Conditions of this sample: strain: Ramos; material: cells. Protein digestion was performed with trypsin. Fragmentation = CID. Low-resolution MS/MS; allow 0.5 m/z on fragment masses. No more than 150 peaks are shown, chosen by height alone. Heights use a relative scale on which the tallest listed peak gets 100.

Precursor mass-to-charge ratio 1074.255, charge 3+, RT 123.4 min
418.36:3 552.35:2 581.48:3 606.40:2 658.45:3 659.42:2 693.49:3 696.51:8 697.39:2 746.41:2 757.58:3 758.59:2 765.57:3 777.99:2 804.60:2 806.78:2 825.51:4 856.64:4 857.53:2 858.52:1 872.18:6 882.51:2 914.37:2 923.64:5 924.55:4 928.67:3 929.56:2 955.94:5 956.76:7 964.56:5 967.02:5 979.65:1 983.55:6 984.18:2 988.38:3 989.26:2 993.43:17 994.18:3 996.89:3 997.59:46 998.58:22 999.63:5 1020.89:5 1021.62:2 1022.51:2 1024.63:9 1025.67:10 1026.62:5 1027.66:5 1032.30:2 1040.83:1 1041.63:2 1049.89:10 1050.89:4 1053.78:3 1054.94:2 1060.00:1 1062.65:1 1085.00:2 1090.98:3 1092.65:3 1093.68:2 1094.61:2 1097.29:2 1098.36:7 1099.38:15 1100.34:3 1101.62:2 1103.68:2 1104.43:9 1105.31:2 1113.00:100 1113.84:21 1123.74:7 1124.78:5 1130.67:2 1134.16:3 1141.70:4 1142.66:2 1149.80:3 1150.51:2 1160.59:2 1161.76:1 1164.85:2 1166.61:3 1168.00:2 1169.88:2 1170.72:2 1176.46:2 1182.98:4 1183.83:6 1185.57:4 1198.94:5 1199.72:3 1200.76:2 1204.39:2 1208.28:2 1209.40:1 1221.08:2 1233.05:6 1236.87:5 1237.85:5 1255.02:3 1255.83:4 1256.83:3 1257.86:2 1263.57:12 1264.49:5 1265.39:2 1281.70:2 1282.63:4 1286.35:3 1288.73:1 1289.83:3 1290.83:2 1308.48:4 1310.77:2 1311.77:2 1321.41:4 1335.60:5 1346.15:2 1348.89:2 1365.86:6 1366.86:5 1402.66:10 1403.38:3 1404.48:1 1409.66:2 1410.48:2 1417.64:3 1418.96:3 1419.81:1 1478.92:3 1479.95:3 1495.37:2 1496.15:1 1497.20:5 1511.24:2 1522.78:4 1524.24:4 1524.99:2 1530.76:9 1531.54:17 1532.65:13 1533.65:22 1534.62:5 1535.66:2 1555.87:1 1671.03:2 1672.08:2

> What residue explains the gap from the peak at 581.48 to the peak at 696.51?
The spacing comes out at 115.03. That corresponds to aspartate (D), residue mass 115.03.

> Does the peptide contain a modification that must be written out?
Yes, list a TMTpro tag on the N-terminus and a TMTpro tag on K10.

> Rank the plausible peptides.
1) [TMTpro]-LYDEGDPSEK[TMTpro]LELVTGTNVYITR (99%)

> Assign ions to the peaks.
418.36 [b(1)], 552.35 [y(4)], 581.48 [b(2)], 696.51 [b(3)], 697.39 [b(3) 13C], 765.57 [y(6)], 825.51 [b(4)], 923.64 [y(8)], 924.55 [y(8) 13C], 928.67 [b(11) 2+], 993.43 [b(12) 2+], 997.59 [b(6)], 998.58 [b(6) 13C], 1024.63 [y(9)], 1049.89 [b(13) 2+], 1094.61 [b(7)], 1099.38 [b(14) 2+], 1104.43 [y(17)-NH3 2+], 1113.00 [y(17) 2+], 1123.74 [y(10)], 1124.78 [y(10) 13C], 1149.80 [b(15) 2+], 1198.94 [y(19) 2+], 1236.87 [y(11)], 1237.85 [y(11) 13C], 1263.57 [y(20) 2+], 1365.86 [y(12)], 1366.86 [y(12) 13C], 1402.66 [y(22) 2+], 1478.92 [y(13)], 1479.95 [y(13) 13C]

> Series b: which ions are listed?
b1, b2, b3, b4, b6, b7, b11, b12, b13, b14 and b15.

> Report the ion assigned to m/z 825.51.
m/z 825.51 = b(4); the first 4 residues (LYDE), charge 1+.

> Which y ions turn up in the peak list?
y4, y6, y8, y9, y10, y11, y12, y13, y17, y19, y20 and y22.

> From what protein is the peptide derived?
Nucleus accumbens-associated protein 1 (NACC1, Q96RE7), residues 359 to 381.